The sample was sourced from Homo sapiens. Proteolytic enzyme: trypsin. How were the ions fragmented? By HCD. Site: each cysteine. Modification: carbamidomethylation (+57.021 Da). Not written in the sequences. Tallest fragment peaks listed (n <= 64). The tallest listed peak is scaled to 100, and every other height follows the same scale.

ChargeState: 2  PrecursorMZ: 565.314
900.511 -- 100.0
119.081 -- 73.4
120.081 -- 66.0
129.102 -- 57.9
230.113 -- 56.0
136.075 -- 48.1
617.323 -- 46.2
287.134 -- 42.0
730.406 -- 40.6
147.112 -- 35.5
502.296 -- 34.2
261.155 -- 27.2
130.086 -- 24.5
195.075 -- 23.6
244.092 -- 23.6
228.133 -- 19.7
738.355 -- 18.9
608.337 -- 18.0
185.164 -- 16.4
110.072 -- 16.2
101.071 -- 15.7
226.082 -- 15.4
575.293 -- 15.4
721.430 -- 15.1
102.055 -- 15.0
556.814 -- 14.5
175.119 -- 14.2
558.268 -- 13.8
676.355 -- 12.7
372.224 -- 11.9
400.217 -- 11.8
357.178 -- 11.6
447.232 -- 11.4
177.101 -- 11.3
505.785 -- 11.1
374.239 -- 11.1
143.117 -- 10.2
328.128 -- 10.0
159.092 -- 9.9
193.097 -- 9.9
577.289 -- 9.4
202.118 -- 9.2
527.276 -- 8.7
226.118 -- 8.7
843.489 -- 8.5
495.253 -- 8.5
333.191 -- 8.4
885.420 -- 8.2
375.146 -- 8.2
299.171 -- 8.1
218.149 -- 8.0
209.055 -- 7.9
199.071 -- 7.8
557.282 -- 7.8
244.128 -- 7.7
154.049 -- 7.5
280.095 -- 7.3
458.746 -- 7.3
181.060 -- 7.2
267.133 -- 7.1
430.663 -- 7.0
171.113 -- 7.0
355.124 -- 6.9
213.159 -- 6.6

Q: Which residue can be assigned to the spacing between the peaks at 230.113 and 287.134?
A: Peak-to-peak difference 57.021; matches glycine (G), residue mass 57.021.

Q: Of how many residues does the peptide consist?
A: It has 11 residues.

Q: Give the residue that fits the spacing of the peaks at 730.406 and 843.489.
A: Subtraction gives 113.083, which matches the residue mass of leucine or isoleucine (L/I) (113.084).

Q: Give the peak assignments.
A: y(1) (147.112); y(2) (261.155); y(3) (374.239); y(5) (502.296); y(6) (617.323); y(7) (730.406); y(8) (843.489); y(9) (900.511); b(2) (230.113); b(3) (287.134); b(4) (400.217); y(1)-H2O (129.102); y(1)-NH3 (130.086); y(2)-NH3 (244.128); a(2) (202.118); a(4) (372.224); int. N[Deamidated]GA (244.092); int. QGL (299.171); int. IN[Deamidated]GA (357.178); Imm-Q (101.071)

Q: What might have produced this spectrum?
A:
1) TQGLIN[Deamidated]GALNK: 0.99